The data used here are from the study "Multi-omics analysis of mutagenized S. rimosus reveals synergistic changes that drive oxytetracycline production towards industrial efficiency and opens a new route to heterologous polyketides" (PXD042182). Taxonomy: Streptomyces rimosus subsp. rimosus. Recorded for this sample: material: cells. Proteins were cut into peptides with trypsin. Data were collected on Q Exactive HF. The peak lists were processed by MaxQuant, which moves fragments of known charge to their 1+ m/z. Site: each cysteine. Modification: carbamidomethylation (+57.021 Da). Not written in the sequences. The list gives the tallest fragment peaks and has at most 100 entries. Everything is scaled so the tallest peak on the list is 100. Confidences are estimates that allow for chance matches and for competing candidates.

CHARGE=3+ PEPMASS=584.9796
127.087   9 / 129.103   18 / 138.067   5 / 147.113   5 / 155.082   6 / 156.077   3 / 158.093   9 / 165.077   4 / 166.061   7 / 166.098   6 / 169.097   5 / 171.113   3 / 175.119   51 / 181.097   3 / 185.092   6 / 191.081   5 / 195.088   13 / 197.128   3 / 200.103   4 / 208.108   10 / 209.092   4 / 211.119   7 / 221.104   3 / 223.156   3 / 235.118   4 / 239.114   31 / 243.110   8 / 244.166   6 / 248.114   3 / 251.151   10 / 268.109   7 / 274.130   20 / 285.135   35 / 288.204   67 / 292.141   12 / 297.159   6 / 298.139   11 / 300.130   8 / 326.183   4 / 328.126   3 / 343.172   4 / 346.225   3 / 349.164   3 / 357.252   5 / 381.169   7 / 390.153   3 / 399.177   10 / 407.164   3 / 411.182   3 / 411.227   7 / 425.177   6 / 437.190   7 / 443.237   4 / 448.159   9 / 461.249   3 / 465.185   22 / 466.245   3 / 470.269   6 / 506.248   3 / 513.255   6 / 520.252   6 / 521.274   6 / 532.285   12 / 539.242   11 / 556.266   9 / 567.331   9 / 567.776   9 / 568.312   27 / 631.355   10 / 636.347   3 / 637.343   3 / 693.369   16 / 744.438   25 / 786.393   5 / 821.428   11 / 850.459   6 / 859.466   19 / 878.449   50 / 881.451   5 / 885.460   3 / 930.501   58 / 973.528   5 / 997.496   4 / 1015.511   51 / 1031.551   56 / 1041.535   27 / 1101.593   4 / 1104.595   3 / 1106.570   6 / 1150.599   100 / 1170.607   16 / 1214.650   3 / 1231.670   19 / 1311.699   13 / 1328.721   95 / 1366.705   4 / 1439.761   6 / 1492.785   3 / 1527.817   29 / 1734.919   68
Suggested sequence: QPAQPPQRPQQQPPR
Probability: 90%
Chemical formula: C75H121N27O22
Precursor mass error: -0.6 ppm
Explained intensity: 19%
Cleavages seen: 6 of 14
Protein match: non-specific serine/threonine protein kinase (prkC4, A0ABY3ZAK3)
Location: 438-452
Organism: Streptomyces rimosus
Neutral mass: 1751.917 Da
Peaks accounted for: 1328.721 y11, 175.119 y1, 1527.817 y13, 1231.670 y10, 1311.699 y11-NH3, 208.108 b2-H2O, 158.093 y1-NH3, 297.159 b3, 1439.761 y12-NH3, 850.459 y7, 443.237 b8-H2O++, 1366.705 b12-H2O, 209.092 b2-NH3, 1214.650 y10-NH3